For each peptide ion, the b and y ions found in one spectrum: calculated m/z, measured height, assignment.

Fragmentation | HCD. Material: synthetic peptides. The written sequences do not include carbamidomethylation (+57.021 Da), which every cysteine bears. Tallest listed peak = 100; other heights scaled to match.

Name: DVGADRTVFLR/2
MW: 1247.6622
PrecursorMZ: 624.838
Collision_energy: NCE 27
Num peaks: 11
175.119 14 y1
215.103 5 b2
396.248 27 y6(2+)
435.271 2 y3
517.791 5 y9(2+)
534.340 1 y4
567.325 100 y10(2+)
635.388 4 y5
814.405 2 b8
961.474 5 b9
1074.558 12 b10

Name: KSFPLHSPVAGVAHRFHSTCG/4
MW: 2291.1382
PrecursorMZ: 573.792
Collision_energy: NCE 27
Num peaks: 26
216.134 6 b2
236.070 31 y2
337.118 9 y3
355.703 43 b6(2+)
399.219 63 b7(2+)
424.150 6 y4
460.255 4 b4
497.279 7 b9(2+)
499.246 42 y14(3+)
501.222 3 y8(2+)
528.256 13 y15(3+)
573.340 23 b5
586.275 5 y10(2+)
614.786 11 y11(2+)
623.673 9 b17(3+)
643.988 24 y18(3+)
650.304 24 y12(2+)
652.683 10 b18(3+)
686.366 5 b19(3+)
693.011 19 y19(3+)
699.838 16 y13(2+)
722.022 46 y20(3+)
748.365 100 y14(2+)
791.881 53 y15(2+)
860.410 8 y16(2+)
1001.437 6 y8

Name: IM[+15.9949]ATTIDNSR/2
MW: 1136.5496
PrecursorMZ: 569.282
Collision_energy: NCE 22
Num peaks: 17
175.119 2 y1
261.127 42 b2
262.151 3 y2
332.164 18 b3
376.194 5 y3
433.212 10 b4
491.221 18 y4
512.740 24 y9(2+)
534.259 3 b5
604.305 12 y5
647.343 4 b6
705.353 20 y6
762.370 2 b7
806.400 26 y7
876.413 1 b8
877.437 100 y8
1024.473 6 y9

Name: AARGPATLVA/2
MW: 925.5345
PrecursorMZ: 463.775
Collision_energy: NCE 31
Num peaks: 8
189.123 18 y2
299.183 3 b3
313.174 4 b7(2+)
369.716 4 b8(2+)
524.294 5 b6
625.342 42 b7
738.426 100 b8
837.494 3 b9

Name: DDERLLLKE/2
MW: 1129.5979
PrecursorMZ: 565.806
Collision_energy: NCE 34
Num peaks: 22
148.060 40 y1
231.061 7 b2
258.606 1 b4(2+)
276.155 100 y2
315.148 3 b5(2+)
360.104 2 b3
371.690 4 b6(2+)
386.258 11 y6(2+)
389.239 14 y3
428.232 1 b7(2+)
450.779 45 y7(2+)
492.280 2 b8(2+)
502.324 2 y4
508.293 11 y8(2+)
516.205 12 b4
615.408 1 y5
629.289 18 b5
742.373 58 b6
771.509 2 y6
855.457 93 b7
900.551 1 y7
983.552 6 b8

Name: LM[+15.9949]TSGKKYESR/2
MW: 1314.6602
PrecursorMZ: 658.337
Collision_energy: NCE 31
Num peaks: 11
175.119 24 y1
261.127 28 b2
262.151 94 y2
362.174 16 b3
528.278 65 y9(2+)
601.795 28 y10(2+)
682.352 38 y5
867.468 42 y7
954.500 41 y8
1054.524 29 b9
1055.548 100 y9

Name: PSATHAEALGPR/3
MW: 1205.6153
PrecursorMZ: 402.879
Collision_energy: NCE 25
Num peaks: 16
175.119 16 y1
185.092 8 b2
247.622 25 b5(2+)
283.140 11 b6(2+)
329.193 19 y3
347.661 27 b7(2+)
383.180 28 b8(2+)
425.730 24 y8(2+)
442.277 17 y4
476.254 24 y9(2+)
494.236 8 b5
511.773 26 y10(2+)
513.314 28 y5
555.289 100 y11(2+)
642.357 28 y6
713.394 16 y7

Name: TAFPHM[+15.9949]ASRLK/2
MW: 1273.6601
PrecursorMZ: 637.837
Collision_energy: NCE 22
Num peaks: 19
147.113 3 y1
173.092 6 b2
260.197 3 y2
320.160 7 b3
429.734 9 y7(2+)
478.261 100 y8(2+)
503.330 2 y4
508.243 4 b9(2+)
551.795 49 y9(2+)
554.272 2 b5
564.785 14 b10(2+)
574.367 2 y5
587.313 4 y10(2+)
701.308 1 b6
721.403 3 y6
772.345 1 b7
858.461 4 y7
955.514 21 y8
1128.562 3 b10

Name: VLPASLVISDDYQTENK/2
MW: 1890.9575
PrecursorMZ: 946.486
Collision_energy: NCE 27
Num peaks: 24
147.113 3 y1
213.160 9 b2
261.156 8 y2
310.213 3 b3
381.250 2 b4
390.198 4 y3
468.282 36 b5
491.246 12 y4
581.366 24 b6
619.305 4 y5
680.434 22 b7
782.368 9 y6
793.518 7 b8
840.410 100 y15(2+)
896.952 7 y16(2+)
897.395 7 y7
1012.422 19 y8
1099.454 64 y9
1212.538 80 y10
1311.606 43 y11
1424.690 10 y12
1511.722 13 y13
1582.760 5 y14
1679.812 14 y15